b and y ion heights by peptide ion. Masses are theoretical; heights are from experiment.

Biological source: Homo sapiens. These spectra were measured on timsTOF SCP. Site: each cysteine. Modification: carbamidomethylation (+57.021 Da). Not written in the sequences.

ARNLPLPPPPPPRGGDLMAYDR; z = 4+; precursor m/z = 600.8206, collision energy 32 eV
276.67 100.00 <b5 2+>
290.15 34.38 <y2>
333.21 40.62 <b6 2+>
342.19 60.40 <b3>
381.73 79.15 <b7 2+>
455.27 59.38 <b4>
478.79 72.90 <b9 2+>
552.33 51.03 <b5>
665.41 66.65 <b6>
674.33 56.25 <y12 2+>
702.42 63.53 <b13 2+>
722.85 86.47 <y13 2+>
762.46 25.00 <b7>
768.37 36.45 <y6>
771.38 89.60 <y14 2+>
819.91 93.75 <y15 2+>
868.43 19.79 <y16 2+>
973.50 50.00 <y18 2+>
974.53 47.92 <b19 2+>
997.44 84.38 <y9>

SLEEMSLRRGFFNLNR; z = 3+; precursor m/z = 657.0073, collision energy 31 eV
330.17 54.74 <b3>
459.21 51.56 <b4>
512.28 100.00 <y8 2+>
516.29 46.31 <y4>
663.36 81.05 <y5>
867.45 11.58 <y7>
884.95 92.63 <y14 2+>
897.95 87.35 <b15 2+>

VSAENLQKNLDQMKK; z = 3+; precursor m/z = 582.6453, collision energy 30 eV
438.73 36.45 <y7 2+>
501.23 40.67 <b5>
534.31 31.35 <y4>
623.35 33.89 <y10 2+>
649.33 44.07 <y5>
680.37 76.27 <y11 2+>
742.37 100.00 <b7>
744.90 75.44 <y12 2+>
762.42 25.42 <y6>
780.41 50.83 <y13 2+>
823.93 90.67 <y14 2+>
1004.56 18.64 <y8>

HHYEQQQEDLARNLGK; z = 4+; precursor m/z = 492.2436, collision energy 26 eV
275.13 100.00 <b2>
317.22 24.28 <y3>
348.15 9.05 <b5 2+>
386.25 42.80 <y7 2+>
412.18 28.39 <b6 2+>
431.26 14.82 <y4>
438.19 23.46 <b3>
443.76 31.69 <y8 2+>
508.28 18.10 <y9 2+>
567.23 58.45 <b4>
572.31 52.25 <y10 2+>
587.36 21.81 <y5>
636.34 17.70 <y11 2+>
658.40 53.91 <y6>
695.29 12.76 <b5>
771.48 34.57 <y7>
823.35 8.23 <b6>
886.51 9.88 <y8>

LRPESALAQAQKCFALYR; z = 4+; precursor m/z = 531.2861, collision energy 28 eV
270.19 14.64 <b2>
338.18 29.27 <y2>
451.27 27.44 <y3>
496.29 37.21 <b4>
522.30 45.12 <y4>
578.80 60.99 <y9 2+>
583.32 25.00 <b5>
642.83 40.23 <y10 2+>
654.36 100.00 <b6>
669.37 26.22 <y5>
678.35 39.62 <y11 2+>
767.44 30.49 <b7>
800.92 36.60 <b14 2+>
829.40 24.39 <y6>
838.48 15.86 <b8>
957.50 32.93 <y7>
1156.59 5.49 <y9>

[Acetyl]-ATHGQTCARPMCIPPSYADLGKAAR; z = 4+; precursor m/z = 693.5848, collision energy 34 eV
251.66 22.09 <y5 2+>
308.20 31.64 <y6 2+>
317.19 40.60 <y3>
352.16 67.19 <b3>
365.71 26.56 <y7 2+>
401.23 67.19 <y8 2+>
409.18 37.62 <b4>
445.29 50.73 <y4>
482.76 32.84 <y9 2+>
502.31 100.00 <y5>
513.23 29.86 <b9 2+>
526.28 14.93 <y10 2+>
537.24 12.54 <b5>
574.81 41.50 <y11 2+>
615.39 20.30 <y6>
623.33 65.67 <y12 2+>
627.28 61.77 <b11 2+>
638.29 13.73 <b6>
679.88 18.51 <y13 2+>
707.29 66.26 <b12 2+>
730.42 83.01 <y7>
759.89 17.61 <y14 2+>
763.84 88.04 <b13 2+>
798.32 19.10 <b7>
801.46 73.14 <y8>
812.36 16.71 <b14 2+>
869.36 18.81 <b8>
904.41 28.37 <b16 2+>
964.52 36.11 <y9>
985.94 23.88 <b17 2+>
1021.46 9.55 <b18 2+>
1025.46 7.76 <b9>
1051.55 28.66 <y10>
1078.97 14.33 <b19 2+>
1148.61 14.93 <y11>
1245.66 2.98 <y12>

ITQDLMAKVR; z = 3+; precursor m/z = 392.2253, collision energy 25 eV
274.19 27.64 <y2>
402.28 32.89 <y3>
416.74 59.23 <y7 2+>
473.32 100.00 <y4>
480.77 32.23 <y8 2+>
571.31 25.00 <b5>
604.36 48.02 <y5>
717.44 59.23 <y6>
832.47 15.78 <y7>

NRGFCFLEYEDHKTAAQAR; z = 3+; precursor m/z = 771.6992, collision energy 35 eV
374.21 24.74 <y3>
441.75 57.71 <y8 2+>
475.24 53.61 <b4>
499.26 44.34 <y9 2+>
516.29 23.71 <y5>
594.27 92.77 <b9 2+>
617.34 100.00 <y6>
635.27 63.92 <b5>
645.32 62.89 <y11 2+>
745.43 9.28 <y7>
766.38 40.21 <y13 2+>
782.34 85.55 <b6>
784.83 53.61 <b12 2+>
848.88 44.34 <b13 2+>
882.49 53.61 <y8>
895.42 41.24 <b7>
997.52 32.98 <y9>
1024.47 59.81 <b8>

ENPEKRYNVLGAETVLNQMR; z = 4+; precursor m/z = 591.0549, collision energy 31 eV
244.09 46.26 <b2>
306.16 29.96 <y2>
341.15 23.35 <b3>
380.71 54.20 <y6 2+>
434.22 26.88 <y3>
470.19 19.82 <b4>
516.25 24.23 <b8 2+>
548.26 90.77 <y4>
565.78 22.46 <b9 2+>
598.28 8.37 <b5>
616.33 29.96 <y11 2+>
622.33 38.33 <b10 2+>
650.84 61.67 <b11 2+>
661.35 100.00 <y5>
686.35 9.25 <b12 2+>
750.88 48.90 <b13 2+>
754.38 29.96 <b6>
760.41 23.79 <y6>
801.40 4.41 <b14 2+>
804.41 37.45 <y14 2+>
850.93 28.64 <b15 2+>
861.46 22.02 <y7>
907.48 3.96 <b16 2+>
964.50 18.51 <b17 2+>
1031.49 26.44 <b8>
1130.56 4.41 <b9>
1243.64 17.63 <b10>